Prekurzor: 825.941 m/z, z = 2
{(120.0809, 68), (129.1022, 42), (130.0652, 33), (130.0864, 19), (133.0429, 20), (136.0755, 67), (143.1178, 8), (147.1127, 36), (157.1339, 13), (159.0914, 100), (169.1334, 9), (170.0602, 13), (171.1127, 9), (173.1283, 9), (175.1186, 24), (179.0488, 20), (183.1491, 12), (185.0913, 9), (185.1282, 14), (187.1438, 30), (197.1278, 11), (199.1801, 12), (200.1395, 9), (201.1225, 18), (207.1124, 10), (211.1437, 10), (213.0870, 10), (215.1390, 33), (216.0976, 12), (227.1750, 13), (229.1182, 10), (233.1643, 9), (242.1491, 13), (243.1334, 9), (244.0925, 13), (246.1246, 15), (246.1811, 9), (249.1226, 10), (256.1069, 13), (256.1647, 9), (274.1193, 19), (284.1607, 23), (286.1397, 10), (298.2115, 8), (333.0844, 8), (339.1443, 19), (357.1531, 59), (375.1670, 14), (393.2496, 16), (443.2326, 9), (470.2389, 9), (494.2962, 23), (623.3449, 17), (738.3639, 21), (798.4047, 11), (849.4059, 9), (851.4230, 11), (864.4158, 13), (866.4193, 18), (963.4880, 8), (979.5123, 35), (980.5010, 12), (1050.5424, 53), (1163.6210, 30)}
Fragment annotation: 120.0809: immonium F; 129.1022: y1-H2O; 130.0864: y1-NH3; 147.1127: y1; 157.1339: internal LA-CO; 159.0914: immonium W; 185.1282: internal LA; 187.1438: internal TL-CO; 197.1278: internal TL-H2O; 199.1801: internal LL-CO; 215.1390: internal TL; 216.0976: internal QD-CO; 227.1750: internal LL; 242.1491: internal LQ; 244.0925: internal QD; 246.1246: a2; 246.1811: y2; 249.1226: internal TF; 256.1069: b2-H2O; 274.1193: b2; 298.2115: internal LLA; 357.1531: b3-H2O; 375.1670: b3; 393.2496: y3; 470.2389: b4-H2O; 494.2962: y4; 623.3449: y5; 738.3639: y6; 849.4059: y7-NH3; 866.4193: y7; 979.5123: y8; 1050.5424: y9; 1163.6210: y10
Sequence: WSTLLALQDETFVK (confidence 0.99)
Modifications: none | Chemical formula: C77H119N17O23 | Calculated monoisotopic mass: 1649.8665 Da | Backbone bonds with an ion: 12 of 13 | Order not shown by the fragments: W1-S2

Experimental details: Sample details: organism: human gut metagenome; material: feces. Cleavage enzyme: trypsin. Spectra from Q Exactive HF.